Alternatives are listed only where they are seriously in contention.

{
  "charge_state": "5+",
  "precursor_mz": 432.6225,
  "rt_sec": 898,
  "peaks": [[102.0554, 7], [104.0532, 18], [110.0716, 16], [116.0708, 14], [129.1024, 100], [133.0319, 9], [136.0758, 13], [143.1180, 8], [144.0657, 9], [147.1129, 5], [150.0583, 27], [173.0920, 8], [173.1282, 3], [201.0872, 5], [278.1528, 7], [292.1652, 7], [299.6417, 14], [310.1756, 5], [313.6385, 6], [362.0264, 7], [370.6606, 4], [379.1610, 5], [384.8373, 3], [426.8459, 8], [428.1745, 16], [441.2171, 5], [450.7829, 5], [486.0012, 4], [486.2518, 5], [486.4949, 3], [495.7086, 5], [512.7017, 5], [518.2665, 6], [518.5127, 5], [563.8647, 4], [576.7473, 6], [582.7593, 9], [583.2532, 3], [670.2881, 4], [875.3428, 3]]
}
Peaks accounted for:
mz,ion
102.06,E immonium
104.05,M immonium
110.07,H immonium
129.10,y1-18
147.11,y1
173.09,a2
201.09,b2
278.15,y2
Leading candidate: AEELKKEQDTSSHLERMK (confidence 60%)
Measured neutral mass: 2158.076 Da

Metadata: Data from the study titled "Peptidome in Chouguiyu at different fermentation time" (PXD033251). In terms of species, the sample is from Siniperca chuatsi. The sample: material: fermented fish (Chouguiyu); treatment: spontaneous fermentation; time: 8 days fermentation; extract: peptide extract (0.01 M HCl, ethanol deproteinised). Keep in mind that nobody digested this sample with a protease before measuring it. MS instrument: Q Exactive HF | fragmentation: HCD.